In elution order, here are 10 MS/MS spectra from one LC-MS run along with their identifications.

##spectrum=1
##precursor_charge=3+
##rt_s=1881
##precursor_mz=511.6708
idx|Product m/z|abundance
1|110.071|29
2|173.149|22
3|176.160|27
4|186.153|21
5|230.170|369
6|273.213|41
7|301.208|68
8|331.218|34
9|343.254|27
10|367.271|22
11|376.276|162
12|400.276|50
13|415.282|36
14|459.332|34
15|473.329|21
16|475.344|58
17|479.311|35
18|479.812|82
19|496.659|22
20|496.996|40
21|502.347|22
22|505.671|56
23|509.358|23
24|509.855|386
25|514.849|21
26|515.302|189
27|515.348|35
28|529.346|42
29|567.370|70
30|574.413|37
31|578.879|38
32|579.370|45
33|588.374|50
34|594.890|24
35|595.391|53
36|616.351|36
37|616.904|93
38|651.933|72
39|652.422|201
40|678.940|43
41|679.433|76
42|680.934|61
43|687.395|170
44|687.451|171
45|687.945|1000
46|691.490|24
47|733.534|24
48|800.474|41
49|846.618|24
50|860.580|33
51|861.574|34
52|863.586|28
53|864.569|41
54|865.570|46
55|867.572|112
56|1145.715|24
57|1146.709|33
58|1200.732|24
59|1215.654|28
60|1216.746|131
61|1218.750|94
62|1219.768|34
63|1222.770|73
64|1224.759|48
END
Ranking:
* [TMT6plex]-AVDTALK[TMT6plex]K[TMT6plex]: very strong
Chemical formula: C61[13C]12H128N13[15N]3O18; Error: -0.0 ppm; Explained intensity: 37%; Bond coverage: 7 of 7; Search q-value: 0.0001; Observed mass: 1531.991 Da
Explained peaks:
230.170: tag ion
273.213: a1
301.208: b1
367.271: y2^2
376.276: y1
400.276: b2
459.332: y4^2
505.671: parent-H2O^3
509.855: y5^2
515.302: b3
567.370: y6^2
579.370: b7^2
616.351: b4
616.904: y7^2
687.395: b5
733.534: y2
800.474: b6
846.618: y3

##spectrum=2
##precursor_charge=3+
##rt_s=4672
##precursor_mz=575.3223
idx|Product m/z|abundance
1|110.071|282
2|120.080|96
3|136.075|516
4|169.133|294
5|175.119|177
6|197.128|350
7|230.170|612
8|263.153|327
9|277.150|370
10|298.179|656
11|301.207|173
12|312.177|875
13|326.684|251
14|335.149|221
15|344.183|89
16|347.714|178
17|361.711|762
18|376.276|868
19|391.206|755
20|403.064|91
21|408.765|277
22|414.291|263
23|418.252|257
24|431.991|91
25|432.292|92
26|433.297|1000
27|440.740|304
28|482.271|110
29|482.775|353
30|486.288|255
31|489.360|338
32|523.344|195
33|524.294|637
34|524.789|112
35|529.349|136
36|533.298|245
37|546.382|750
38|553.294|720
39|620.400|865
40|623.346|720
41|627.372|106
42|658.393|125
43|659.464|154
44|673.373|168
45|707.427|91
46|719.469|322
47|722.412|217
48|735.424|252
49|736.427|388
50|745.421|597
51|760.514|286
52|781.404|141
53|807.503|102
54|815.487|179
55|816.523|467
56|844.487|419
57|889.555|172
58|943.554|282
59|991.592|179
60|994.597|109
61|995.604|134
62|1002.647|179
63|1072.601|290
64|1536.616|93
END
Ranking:
* [TMT6plex]-EGHVEVVSELLQR: very strong
Chemical formula: C72[13C]4H127N20[15N]O24; Error: -1.0 ppm; Explained intensity: 26%; Bond coverage: 8 of 12; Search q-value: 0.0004; Observed mass: 1722.945 Da
Explained peaks:
110.071: imm(H)
175.119: y1
230.170: tag ion
277.150: b3^2
326.684: b4^2
391.206: b5^2
440.740: b6^2
524.789: b8-H2O^2
529.349: y4
553.294: b3
658.393: y5
745.421: y6
781.404: b5
844.487: y7
943.554: y8
1072.601: y9
Further peaks fit a co-eluting peptide: [TMT6plex]-QQHVIETLIGK[TMT6plex] (3+), giving y1 376.276, y2 433.297, b2 486.288, y3 546.382, b3 623.346, y4 659.464, b4 722.412, y5 760.514, y6 889.555, y7 1002.647

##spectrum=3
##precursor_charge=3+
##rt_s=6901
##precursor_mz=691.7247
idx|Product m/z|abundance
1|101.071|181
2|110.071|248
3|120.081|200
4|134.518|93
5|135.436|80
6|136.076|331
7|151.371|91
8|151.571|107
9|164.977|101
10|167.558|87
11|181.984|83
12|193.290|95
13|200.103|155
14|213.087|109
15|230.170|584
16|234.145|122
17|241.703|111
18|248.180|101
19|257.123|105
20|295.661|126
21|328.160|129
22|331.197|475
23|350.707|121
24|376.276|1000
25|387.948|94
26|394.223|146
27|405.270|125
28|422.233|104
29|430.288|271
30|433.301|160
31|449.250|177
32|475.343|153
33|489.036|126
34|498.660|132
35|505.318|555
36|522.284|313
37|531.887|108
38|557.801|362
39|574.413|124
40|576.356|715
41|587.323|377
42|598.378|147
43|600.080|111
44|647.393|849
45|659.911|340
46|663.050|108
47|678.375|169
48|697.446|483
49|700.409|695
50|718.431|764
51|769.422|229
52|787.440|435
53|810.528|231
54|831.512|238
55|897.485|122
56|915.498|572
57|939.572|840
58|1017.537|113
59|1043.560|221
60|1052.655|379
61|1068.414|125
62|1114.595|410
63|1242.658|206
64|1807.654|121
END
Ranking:
* [TMT6plex]-IEDLSQQAQLAAAEK[TMT6plex]: very strong
Chemical formula: C84[13C]8H155N21[15N]2O30; Error: +0.2 ppm; Explained intensity: 52%; Bond coverage: 12 of 14; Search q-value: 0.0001; Observed mass: 2072.152 Da
Explained peaks:
101.071: imm(Q)
200.103: internal QA
230.170: tag ion
257.123: internal QQ
328.160: internal QQA
376.276: y1
505.318: y2
576.356: y3
587.323: b3
647.393: y4
678.375: y11-H2O^2
700.409: b4
718.431: y5
769.422: b5-H2O
787.440: b5
831.512: y6
897.485: b6-H2O
915.498: b6
1043.560: b7
1114.595: b8
1242.658: b9

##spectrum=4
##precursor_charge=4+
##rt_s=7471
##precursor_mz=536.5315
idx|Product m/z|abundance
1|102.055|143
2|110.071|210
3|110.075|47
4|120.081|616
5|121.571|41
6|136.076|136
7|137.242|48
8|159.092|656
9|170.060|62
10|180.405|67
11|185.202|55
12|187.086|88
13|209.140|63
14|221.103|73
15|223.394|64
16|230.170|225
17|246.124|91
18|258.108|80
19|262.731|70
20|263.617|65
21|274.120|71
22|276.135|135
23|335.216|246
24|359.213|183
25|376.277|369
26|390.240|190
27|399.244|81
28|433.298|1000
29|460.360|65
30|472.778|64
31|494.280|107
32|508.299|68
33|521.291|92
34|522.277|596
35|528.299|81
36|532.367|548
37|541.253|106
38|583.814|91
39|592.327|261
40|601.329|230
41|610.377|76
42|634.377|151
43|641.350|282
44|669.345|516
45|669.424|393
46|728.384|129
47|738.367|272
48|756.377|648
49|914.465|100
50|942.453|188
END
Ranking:
* [TMT6plex]-EYFSWEGAFQHVGK[TMT6plex]: very strong
Chemical formula: C96[13C]8H145N21[15N]2O26; Error: +1.3 ppm; Explained intensity: 85%; Bond coverage: 12 of 13; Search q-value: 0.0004; Observed mass: 2142.097 Da
Explained peaks:
102.055: imm(E)
110.071: imm(H)
120.081: imm(F)
136.076: imm(Y)
159.092: imm(W)
230.170: tag ion
246.124: internal SW-CO
258.108: internal EGA
274.120: internal SW
276.135: internal FQ
335.216: y4^2
359.213: b1
376.277: y1
399.244: y5^2
433.298: y2
472.778: y6^2
494.280: a2
508.299: y7^2
522.277: b2
528.299: y8-NH3^2
532.367: y3
592.327: y9-H2O^2
601.329: y9^2
641.350: a3
669.345: b3
669.424: y4
728.384: a4
738.367: b4-H2O
756.377: b4
914.465: a5
942.453: b5

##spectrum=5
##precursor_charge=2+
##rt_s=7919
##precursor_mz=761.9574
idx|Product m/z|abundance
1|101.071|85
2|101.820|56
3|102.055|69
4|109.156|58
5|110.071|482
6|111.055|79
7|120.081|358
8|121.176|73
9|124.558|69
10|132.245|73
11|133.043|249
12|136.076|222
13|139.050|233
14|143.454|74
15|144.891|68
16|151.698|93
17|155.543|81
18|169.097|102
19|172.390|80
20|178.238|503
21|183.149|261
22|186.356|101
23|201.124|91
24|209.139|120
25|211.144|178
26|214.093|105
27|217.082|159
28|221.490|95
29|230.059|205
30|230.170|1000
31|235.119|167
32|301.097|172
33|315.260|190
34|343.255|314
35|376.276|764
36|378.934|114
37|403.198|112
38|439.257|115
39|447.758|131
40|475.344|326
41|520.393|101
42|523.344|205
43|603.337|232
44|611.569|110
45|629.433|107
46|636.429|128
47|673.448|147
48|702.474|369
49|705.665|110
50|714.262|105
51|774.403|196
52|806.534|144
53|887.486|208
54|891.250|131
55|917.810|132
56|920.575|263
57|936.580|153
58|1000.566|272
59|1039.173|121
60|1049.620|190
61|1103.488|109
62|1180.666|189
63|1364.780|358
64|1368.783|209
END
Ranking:
* [TMT6plex]-IMENGLLFK[TMT6plex]: very strong
Chemical formula: C65[13C]8H121N13[15N]2O17S; Error: +0.5 ppm; Explained intensity: 39%; Bond coverage: 8 of 8; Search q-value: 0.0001; Observed mass: 1521.900 Da
Explained peaks:
102.055: imm(E)
120.081: imm(F)
230.170: tag ion
315.260: a1
343.255: b1
376.276: y1
523.344: y2
603.337: b3
636.429: y3
774.403: b5
806.534: y5
887.486: b6
920.575: y6
1000.566: b7
1049.620: y7
1180.666: y8

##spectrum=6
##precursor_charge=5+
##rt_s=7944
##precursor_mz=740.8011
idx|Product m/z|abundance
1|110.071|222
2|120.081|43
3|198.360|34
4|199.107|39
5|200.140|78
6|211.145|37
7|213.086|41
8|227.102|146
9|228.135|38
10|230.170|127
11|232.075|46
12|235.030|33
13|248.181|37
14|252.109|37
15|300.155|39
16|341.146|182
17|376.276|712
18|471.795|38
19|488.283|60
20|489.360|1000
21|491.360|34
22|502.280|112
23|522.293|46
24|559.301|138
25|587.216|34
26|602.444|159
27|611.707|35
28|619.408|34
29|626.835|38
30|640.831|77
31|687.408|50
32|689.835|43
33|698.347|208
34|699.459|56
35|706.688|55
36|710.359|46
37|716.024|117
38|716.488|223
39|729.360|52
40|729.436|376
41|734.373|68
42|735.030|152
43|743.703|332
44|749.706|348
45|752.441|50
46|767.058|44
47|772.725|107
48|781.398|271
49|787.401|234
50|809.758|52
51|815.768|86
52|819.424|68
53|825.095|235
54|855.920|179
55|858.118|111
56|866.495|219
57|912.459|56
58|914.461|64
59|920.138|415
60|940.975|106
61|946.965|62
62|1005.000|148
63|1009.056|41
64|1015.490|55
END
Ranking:
* [TMT6plex]-TAVIDHHNYDISDLGQHTLIVADPENLLK[TMT6plex]: very strong
Chemical formula: C159[13C]8H265N41[15N]2O51; Error: +0.5 ppm; Explained intensity: 74%; Bond coverage: 20 of 28; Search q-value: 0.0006; Observed mass: 3698.969 Da
Explained peaks:
110.071: imm(H)
199.107: internal PE-CO
200.140: internal NL-CO
213.086: internal DP
227.102: internal PE
228.135: internal NL
230.170: tag ion
252.109: internal HN
341.146: internal PEN
376.276: y1
471.795: y6^2
489.360: y2
502.280: b7^2
559.301: b8^2
602.444: y3
640.831: b9^2
689.835: b10-NH3^2
698.347: b10^2
699.459: y4-NH3
716.024: b17^3
716.488: y4
729.436: b5
749.706: b18^3
787.401: b19^3
825.095: b20^3
855.920: b13^2
858.118: b21^3
866.495: b6
912.459: b14^2
920.138: b23^3
940.975: b15^2
1005.000: b16^2

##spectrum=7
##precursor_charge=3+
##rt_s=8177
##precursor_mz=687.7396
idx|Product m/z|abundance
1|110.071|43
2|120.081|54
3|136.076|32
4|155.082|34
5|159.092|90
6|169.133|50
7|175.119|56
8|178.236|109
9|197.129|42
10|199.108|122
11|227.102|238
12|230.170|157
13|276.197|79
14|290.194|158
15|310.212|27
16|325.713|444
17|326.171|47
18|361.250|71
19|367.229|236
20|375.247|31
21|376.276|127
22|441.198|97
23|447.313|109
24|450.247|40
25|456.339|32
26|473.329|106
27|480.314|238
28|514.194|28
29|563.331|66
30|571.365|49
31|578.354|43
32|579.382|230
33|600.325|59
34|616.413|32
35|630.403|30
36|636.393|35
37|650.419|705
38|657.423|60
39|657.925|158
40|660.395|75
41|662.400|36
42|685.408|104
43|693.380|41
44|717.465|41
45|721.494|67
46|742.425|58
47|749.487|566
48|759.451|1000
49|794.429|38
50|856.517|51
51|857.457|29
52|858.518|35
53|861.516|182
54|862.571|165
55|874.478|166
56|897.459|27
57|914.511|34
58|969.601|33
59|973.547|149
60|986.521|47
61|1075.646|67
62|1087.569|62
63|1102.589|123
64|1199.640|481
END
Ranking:
* [TMT6plex]-HIVAVLPEVDPVLFQR: very strong
Chemical formula: C94[13C]4H158N23[15N]O24; Error: -0.8 ppm; Explained intensity: 74%; Bond coverage: 14 of 15; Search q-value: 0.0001; Observed mass: 2060.197 Da
Explained peaks:
110.071: imm(H)
120.081: imm(F)
169.133: internal PV-CO
175.119: y1
197.129: internal PV
199.108: internal PE-CO
227.102: internal PE
230.170: tag ion
290.194: b3^2
310.212: internal VLP
325.713: b4^2
326.171: internal PEV
367.229: b1
375.247: b5^2
441.198: internal PEVD
450.247: y3
480.314: b2
563.331: y4
579.382: b3
600.325: y10^2
650.419: b4
662.400: y5
721.494: a5
742.425: y6-NH3
749.487: b5
759.451: y6
857.457: y7-NH3
862.571: b6
874.478: y7
973.547: y8
1102.589: y9
1199.640: y10

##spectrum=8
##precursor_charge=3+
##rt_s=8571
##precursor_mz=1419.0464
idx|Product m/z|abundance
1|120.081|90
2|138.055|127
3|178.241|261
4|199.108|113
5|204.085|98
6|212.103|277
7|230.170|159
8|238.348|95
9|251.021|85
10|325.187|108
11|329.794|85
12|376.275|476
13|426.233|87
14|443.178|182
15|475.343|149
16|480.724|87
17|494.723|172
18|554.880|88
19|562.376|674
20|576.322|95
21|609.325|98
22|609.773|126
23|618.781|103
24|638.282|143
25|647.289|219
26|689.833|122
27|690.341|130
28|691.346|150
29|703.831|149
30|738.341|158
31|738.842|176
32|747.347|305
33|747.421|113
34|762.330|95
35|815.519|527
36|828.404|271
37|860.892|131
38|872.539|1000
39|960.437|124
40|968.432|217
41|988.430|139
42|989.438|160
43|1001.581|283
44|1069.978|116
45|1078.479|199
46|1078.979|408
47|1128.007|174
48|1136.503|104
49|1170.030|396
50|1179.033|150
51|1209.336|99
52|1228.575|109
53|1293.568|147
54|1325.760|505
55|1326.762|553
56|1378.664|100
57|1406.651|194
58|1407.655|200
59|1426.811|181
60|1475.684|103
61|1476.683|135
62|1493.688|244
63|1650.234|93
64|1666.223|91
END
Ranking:
* [TMT6plex]-GSETSHC[Carbamidomethyl]FTGLSPETDYGVTVFVQTPNLEGPGVSVK[TMT6plex]: very strong
Chemical formula: C182[13C]8H294N44[15N]2O62S; Error: -0.5 ppm; Explained intensity: 78%; Bond coverage: 18 of 35; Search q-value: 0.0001; Observed mass: 4254.117 Da
Explained peaks:
120.081: imm(F)
199.108: internal TP
212.103: internal PN
230.170: tag ion
325.187: internal PNL
376.275: y1
426.233: internal VQTP
443.178: internal PETD
475.343: y2
494.723: b7^2
562.376: y3
609.773: b9-H2O^2
618.781: b9^2
638.282: b10-H2O^2
647.289: b10^2
691.346: b5
703.831: b11^2
738.341: b12-H2O^2
738.842: b12-H2O^2 13C
747.347: b12^2
815.519: y6
828.404: b6
872.539: y7
960.437: a7
968.432: b16^2
988.430: b7
989.438: b7 13C
1001.581: y8
1078.479: b18^2
1078.979: b18^2 13C
1128.007: b19^2
1293.568: b10
1325.760: y11
1326.762: y11 13C
1378.664: a11
1406.651: b11
1407.655: b11 13C
1426.811: y12
1475.684: b12-H2O
1476.683: b12-H2O 13C
1493.688: b12

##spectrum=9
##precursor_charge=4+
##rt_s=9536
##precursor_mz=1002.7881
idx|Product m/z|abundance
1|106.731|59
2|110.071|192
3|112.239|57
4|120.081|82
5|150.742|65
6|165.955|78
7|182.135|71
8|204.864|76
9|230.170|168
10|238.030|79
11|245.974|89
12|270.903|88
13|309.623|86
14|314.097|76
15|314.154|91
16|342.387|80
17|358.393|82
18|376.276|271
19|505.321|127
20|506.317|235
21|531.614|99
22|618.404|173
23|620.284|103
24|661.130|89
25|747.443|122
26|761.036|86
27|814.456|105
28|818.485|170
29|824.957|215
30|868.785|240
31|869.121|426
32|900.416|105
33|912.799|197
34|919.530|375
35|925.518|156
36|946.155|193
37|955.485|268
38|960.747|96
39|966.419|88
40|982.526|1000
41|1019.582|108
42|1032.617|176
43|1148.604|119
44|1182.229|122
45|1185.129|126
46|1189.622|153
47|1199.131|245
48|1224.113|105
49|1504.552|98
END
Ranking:
* [TMT6plex]-YLPELMAEK[TMT6plex]DSLDPSFTHAMQLLTAEIEK[TMT6plex]: strong
Chemical formula: C172[13C]12H294N37[15N]3O54S2; Error: -0.3 ppm; Explained intensity: 54%; Bond coverage: 11 of 28; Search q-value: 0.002; Observed mass: 4007.123 Da
Explained peaks:
110.071: imm(H)
120.081: imm(F)
230.170: tag ion
376.276: y1
505.321: y2
506.317: b2
618.404: y3
747.443: y4
818.485: y5
824.957: b10^2
868.785: b19^3
869.121: b19^3 13C
919.530: y6
982.526: b13^2
1032.617: y7
1189.622: b17-H2O^2

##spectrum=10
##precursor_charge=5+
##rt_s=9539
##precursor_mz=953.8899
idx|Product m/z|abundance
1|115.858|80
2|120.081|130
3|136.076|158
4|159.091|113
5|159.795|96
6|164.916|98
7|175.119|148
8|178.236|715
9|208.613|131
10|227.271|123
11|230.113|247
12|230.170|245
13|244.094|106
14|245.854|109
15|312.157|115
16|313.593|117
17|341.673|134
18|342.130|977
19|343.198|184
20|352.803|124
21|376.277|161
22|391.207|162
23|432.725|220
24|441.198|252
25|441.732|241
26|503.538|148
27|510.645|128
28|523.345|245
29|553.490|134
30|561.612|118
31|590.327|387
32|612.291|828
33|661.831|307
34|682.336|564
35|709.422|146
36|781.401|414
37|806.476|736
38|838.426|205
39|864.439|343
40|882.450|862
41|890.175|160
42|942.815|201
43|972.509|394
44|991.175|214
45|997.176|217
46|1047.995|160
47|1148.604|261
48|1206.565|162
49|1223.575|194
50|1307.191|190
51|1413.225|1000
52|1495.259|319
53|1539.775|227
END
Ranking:
* [TMT6plex]-HGEEVTPEDVLSAAIYPDVFAHFK[TMT6plex]DFTATFGPLDSLNTR: strong
Chemical formula: C212[13C]8H328N50[15N]2O66; Error: +0.3 ppm; Explained intensity: 64%; Bond coverage: 12 of 38; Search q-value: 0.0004; Observed mass: 4764.413 Da
Explained peaks:
120.081: imm(F)
136.076: imm(Y)
175.119: y1
230.113: internal SAA
230.170: tag ion
312.157: internal PDV
341.673: b4^2
342.130: internal PED
343.198: internal LSAA
391.207: b5^2
432.725: b6-H2O^2
441.198: internal PEDV
441.732: b6^2
590.327: y5
612.291: b9^2
661.831: b10^2
682.336: b4
781.401: b5
864.439: b6-H2O
882.450: b6
972.509: y9
1148.604: y18^2
1223.575: b9
1307.191: y21^2
1413.225: y23^2
1539.775: y14

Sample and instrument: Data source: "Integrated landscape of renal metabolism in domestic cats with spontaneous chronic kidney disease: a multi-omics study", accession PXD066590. Derived from Felis catus. Recorded for this sample: material: kidney medulla. Enzymatic digestion was performed using trypsin. These spectra were measured on Orbitrap Fusion Lumos.